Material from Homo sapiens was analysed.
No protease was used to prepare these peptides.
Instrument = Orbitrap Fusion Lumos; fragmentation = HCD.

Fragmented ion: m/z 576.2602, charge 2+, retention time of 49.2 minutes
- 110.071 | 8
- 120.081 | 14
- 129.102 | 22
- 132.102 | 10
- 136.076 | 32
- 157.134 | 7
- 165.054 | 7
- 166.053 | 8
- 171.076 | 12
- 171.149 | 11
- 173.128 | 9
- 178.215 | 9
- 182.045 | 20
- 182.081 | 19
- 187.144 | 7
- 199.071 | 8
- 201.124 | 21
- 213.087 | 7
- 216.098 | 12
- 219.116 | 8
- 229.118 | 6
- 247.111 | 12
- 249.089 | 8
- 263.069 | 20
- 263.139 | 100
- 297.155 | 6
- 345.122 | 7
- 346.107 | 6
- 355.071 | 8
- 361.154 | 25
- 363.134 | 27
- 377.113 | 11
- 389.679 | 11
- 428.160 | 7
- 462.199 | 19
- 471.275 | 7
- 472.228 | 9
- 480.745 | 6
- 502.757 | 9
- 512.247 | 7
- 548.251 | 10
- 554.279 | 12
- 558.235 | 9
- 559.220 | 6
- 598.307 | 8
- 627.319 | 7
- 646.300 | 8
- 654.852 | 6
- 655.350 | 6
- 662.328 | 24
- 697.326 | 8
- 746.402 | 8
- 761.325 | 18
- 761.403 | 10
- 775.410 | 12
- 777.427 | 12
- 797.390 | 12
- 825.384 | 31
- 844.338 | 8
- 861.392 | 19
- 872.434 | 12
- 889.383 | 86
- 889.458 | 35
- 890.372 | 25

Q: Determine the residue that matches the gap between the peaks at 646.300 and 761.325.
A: The gap amounts to 115.025; the matching residue is aspartate (D) at residue mass 115.027.

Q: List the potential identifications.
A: DM(+15.99)NIRDQPF 0.99

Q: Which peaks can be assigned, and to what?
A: 120.081 imm. F, 199.071 b2-CH4SO, 263.069 b2, 263.139 y2, 377.113 b3, 646.300 b5, 662.328 y5, 697.326 b6-CH4SO, 761.325 b6, 775.410 y6, 825.384 b7-CH4SO, 861.392 a7, 872.434 y7-NH3, 889.383 b7, 889.458 y7

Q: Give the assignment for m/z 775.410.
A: It is y6 at m/z 775.410: the last 6 residues (IRDQPF), charge 1+.

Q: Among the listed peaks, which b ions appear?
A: b2, b3, b5, b6 and b7.

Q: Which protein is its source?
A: Corepressor interacting with RBPJ 1 (CIR1, Q86X95), residues 111 to 119.